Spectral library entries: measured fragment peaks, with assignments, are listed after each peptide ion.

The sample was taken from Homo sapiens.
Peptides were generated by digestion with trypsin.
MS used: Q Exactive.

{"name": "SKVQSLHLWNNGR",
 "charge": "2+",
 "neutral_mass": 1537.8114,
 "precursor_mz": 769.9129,
 "mass": [1096.565, 896.449, 1224.623, 1323.691, 759.390, 1538.819, 1009.533, 646.306, 1207.600, 1206.606, 1078.554, 893.521, 1521.803, 879.424, 780.436, 460.226, 752.443, 1306.672, 315.203, 1189.579, 865.531, 216.134, 896.443, 1451.792, 297.192, 443.224, 629.280, 1288.655, 742.366, 992.506, 875.508, 129.102, 862.407, 643.377, 1061.549, 1305.676, 625.362, 1193.638, 565.310, 678.394, 615.383, 836.411, 1189.587, 1433.780, 426.236, 346.183, 1051.612, 530.292, 579.326, 735.421, 256.166, 721.395, 752.891, 562.299, 327.166, 740.354, 513.269, 537.316, 608.345, 338.184, 761.419, 228.134, 1019.508, 451.267, 975.477, 848.505],
 "rel": [1.00, 0.98, 0.89, 0.54, 0.50, 0.41, 0.40, 0.39, 0.26, 0.13, 0.11, 0.09, 0.09, 0.09, 0.08, 0.08, 0.06, 0.06, 0.05, 0.05, 0.05, 0.04, 0.04, 0.04, 0.04, 0.04, 0.03, 0.03, 0.03, 0.03, 0.03, 0.03, 0.03, 0.03, 0.02, 0.02, 0.02, 0.02, 0.02, 0.02, 0.02, 0.02, 0.02, 0.02, 0.02, 0.02, 0.02, 0.02, 0.01, 0.01, 0.01, 0.01, 0.01, 0.01, 0.01, 0.01, 0.01, 0.01, 0.01, 0.01, 0.01, 0.01, 0.01, 0.01, 0.01, 0.01],
 "ion": ["y9", "y7", "y10", "y11", "y6", "p", "y8", "y5", "y10-NH3", "y10-H2O", "y9-H2O", "b8", "", "y7-NH3", "b7", "y4", "a7", "y11-NH3", "b3", "", "a8", "b2", "", "y12", "b3-H2O", "", "y5-NH3", "", "y6-NH3", "y8-NH3", "b8-H2O", "", "", "b6", "", "y11-H2O", "b6-H2O", "b10", "", "", "a6", "", "", "y12-H2O", "b4-NH3", "y3", "", "b5", "", "", "", "", "", "", "", "", "b5-NH3", "", "", "int(SLH)", "", "int(VQ)", "", "int(SLHL)", "", ""]}
Certainty: 99%

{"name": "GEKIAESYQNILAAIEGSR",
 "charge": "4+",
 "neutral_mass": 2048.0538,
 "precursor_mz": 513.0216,
 "mass": [703.374, 448.215, 816.459, 632.336, 1120.529, 561.300, 319.173, 715.362, 1006.480, 628.332, 878.423, 242.150, 697.352, 430.203, 1233.606, 499.288, 1103.501, 652.342, 1233.618, 1043.577, 136.076, 325.162, 685.360, 560.769, 549.341, 308.197, 428.250, 929.548, 755.442, 1205.609, 670.353, 860.408, 355.173, 783.436, 129.102, 692.349, 442.270, 453.249, 820.419, 1188.593, 410.240, 470.089, 267.120, 243.109, 529.304, 552.260, 687.362, 1215.600, 614.325, 1692.988, 200.140, 443.085, 606.290, 175.120, 850.430, 292.130, 877.455, 339.170, 386.201, 832.417, 523.287, 493.206, 1153.624, 610.321, 551.762, 311.173, 647.297, 185.129, 224.140, 157.134, 406.173, 302.146, 123.081, 519.255, 400.041, 315.168, 228.135, 471.291, 578.297, 345.154, 210.026, 544.271, 379.163, 356.196, 504.245, 799.454, 226.083, 447.347, 211.095, 570.323, 414.055, 430.205, 494.319, 667.318, 367.167, 158.093, 622.241, 383.201, 503.746, 589.264],
 "rel": [1.00, 0.65, 0.63, 0.53, 0.38, 0.37, 0.27, 0.21, 0.20, 0.15, 0.15, 0.12, 0.11, 0.10, 0.10, 0.10, 0.09, 0.08, 0.08, 0.07, 0.07, 0.07, 0.07, 0.06, 0.06, 0.06, 0.06, 0.05, 0.05, 0.05, 0.05, 0.05, 0.05, 0.04, 0.04, 0.04, 0.04, 0.04, 0.04, 0.04, 0.04, 0.04, 0.03, 0.03, 0.03, 0.03, 0.03, 0.03, 0.03, 0.03, 0.03, 0.03, 0.03, 0.03, 0.03, 0.03, 0.02, 0.02, 0.02, 0.02, 0.02, 0.02, 0.02, 0.02, 0.02, 0.02, 0.02, 0.02, 0.02, 0.02, 0.02, 0.02, 0.02, 0.02, 0.02, 0.02, 0.02, 0.02, 0.02, 0.02, 0.02, 0.01, 0.01, 0.01, 0.01, 0.01, 0.01, 0.01, 0.01, 0.01, 0.01, 0.01, 0.01, 0.01, 0.01, 0.01, 0.01, 0.01, 0.01, 0.01],
 "ion": ["y7", "y4", "y8", "y6", "b10", "y5", "y3", "b7", "b9", "b6", "b8", "", "b7-H2O", "", "b11", "b5", "b10-NH3", "", "", "y10", "imm(Y)", "", "y7-H2O", "b10 2+", "", "", "b4", "y9", "", "a11", "", "b8-H2O", "", "", "", "", "int(EKIA)", "", "", "", "b4-H2O", "", "", "int(QN)", "", "b10-NH3 2+", "", "b11-H2O", "y6-H2O", "", "int(NI-CO)", "", "", "y1", "a8", "int(YQ)", "", "", "", "", "", "int(SYQN)", "y11-H2O", "b6-H2O", "b10-H2O 2+", "", "", "int(IA)", "", "int(IA-CO)", "int(YQN)", "y3-NH3", "", "int(YQNI)", "", "b3", "int(NI)", "a5", "", "", "", "y5-NH3", "int(SYQ)", "", "b9 2+ isotope", "", "", "", "", "", "", "y4-H2O", "", "", "", "y1-NH3", "", "", "b9 2+", ""]}
Certainty: 99%

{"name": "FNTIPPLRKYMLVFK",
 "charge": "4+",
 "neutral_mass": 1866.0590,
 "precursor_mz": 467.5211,
 "mass": [1391.822, 1098.647, 1294.769, 482.308, 469.241, 1001.594, 999.582, 1070.652, 1148.660, 902.527, 1245.719, 120.081, 971.581, 808.438, 790.426, 294.181, 565.309, 886.497, 973.608, 1217.720, 1374.807, 1343.822, 450.289, 1407.817, 187.144, 973.600, 1197.716, 707.388, 698.418, 284.159, 1277.751, 129.102, 217.097, 586.332, 393.249, 345.155, 262.119, 971.587, 1294.787, 385.256, 604.348, 927.584, 506.333, 1120.666, 593.348, 1049.608, 276.171, 413.218, 473.248, 147.113, 529.293, 363.168, 422.278, 381.226, 245.092, 874.531, 311.173, 491.262, 198.087, 178.053, 130.086, 123.080, 657.373, 281.136, 459.269, 379.207, 188.103],
 "rel": [1.00, 0.58, 0.51, 0.46, 0.45, 0.42, 0.30, 0.29, 0.20, 0.17, 0.17, 0.15, 0.13, 0.13, 0.11, 0.11, 0.08, 0.08, 0.08, 0.08, 0.07, 0.06, 0.06, 0.05, 0.05, 0.05, 0.05, 0.04, 0.04, 0.04, 0.04, 0.04, 0.04, 0.04, 0.04, 0.04, 0.03, 0.03, 0.03, 0.03, 0.03, 0.03, 0.03, 0.03, 0.03, 0.03, 0.02, 0.02, 0.02, 0.02, 0.02, 0.02, 0.02, 0.02, 0.02, 0.02, 0.02, 0.02, 0.02, 0.02, 0.01, 0.01, 0.01, 0.01, 0.01, 0.01, 0.01],
 "ion": ["y11", "", "y10", "", "", "", "", "", "", "", "", "imm(F)", "", "", "", "y2", "", "", "", "", "y11-NH3", "", "", "", "", "", "y9", "", "", "", "y10-NH3", "y1-H2O", "", "", "y3", "b3-H2O", "b2", "", "", "", "", "", "y4", "", "", "", "y2-H2O", "", "", "y1", "", "b3", "", "", "b2-NH3", "", "", "", "", "", "y1-NH3", "", "", "", "", "", ""]}
Certainty: 99%